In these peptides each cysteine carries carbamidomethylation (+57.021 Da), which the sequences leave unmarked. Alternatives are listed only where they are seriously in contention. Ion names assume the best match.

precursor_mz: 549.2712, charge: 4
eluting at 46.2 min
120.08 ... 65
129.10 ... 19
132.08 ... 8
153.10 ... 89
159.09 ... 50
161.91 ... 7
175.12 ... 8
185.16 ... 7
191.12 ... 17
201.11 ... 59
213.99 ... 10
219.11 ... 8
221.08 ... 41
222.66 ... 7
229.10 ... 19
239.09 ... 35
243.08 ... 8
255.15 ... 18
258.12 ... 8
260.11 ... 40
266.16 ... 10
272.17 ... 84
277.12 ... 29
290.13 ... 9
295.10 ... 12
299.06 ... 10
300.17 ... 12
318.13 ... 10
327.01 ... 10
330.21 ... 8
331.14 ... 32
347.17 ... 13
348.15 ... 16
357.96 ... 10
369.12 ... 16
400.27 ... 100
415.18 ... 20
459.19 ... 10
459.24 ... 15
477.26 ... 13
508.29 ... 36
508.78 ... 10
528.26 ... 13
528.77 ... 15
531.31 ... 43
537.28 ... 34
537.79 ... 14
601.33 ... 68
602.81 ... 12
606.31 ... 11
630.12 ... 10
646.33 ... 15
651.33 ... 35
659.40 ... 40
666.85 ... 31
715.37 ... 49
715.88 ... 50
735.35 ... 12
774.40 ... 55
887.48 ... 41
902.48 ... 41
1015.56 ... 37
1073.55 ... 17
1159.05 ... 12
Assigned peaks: 400.27 y3, 659.40 y5, 330.21 y5^2+, 902.48 y7, 1015.56 y8, 508.29 y8^2+, 601.33 y9^2+, 666.85 y10^2+, 715.37 y11^2+, 477.26 y11^3+, 260.11 b2, 331.14 b3, 129.10 y1-18, 243.08 b2-17, 347.17 int QAF, 348.15 int AFE, 415.18 int PMW, 528.26 int PMWL, 120.08 Imm-F, 159.09 Imm-W, 715.88 y11^2+ M+1
Match: MQAFEASPMWLQDMKPRK, 99%
Modified residues: none; Monoisotopic mass: 2193.0533 Da; Precursor mass error: +1.1 ppm; Backbone bonds with an ion: 9 of 17; Protein match: V-set and transmembrane domain-containing protein 2A (VSTM2A, Q8TAG5); Position in protein: 157-174; Protein's organism: Homo sapiens; Order taken from the database: M1-Q2, F4-S7, Q12-D13, M14-K15, P16-K18

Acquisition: Species: Homo sapiens. Proteolysis was carried out with trypsin. MS/MS fragmentation: HCD.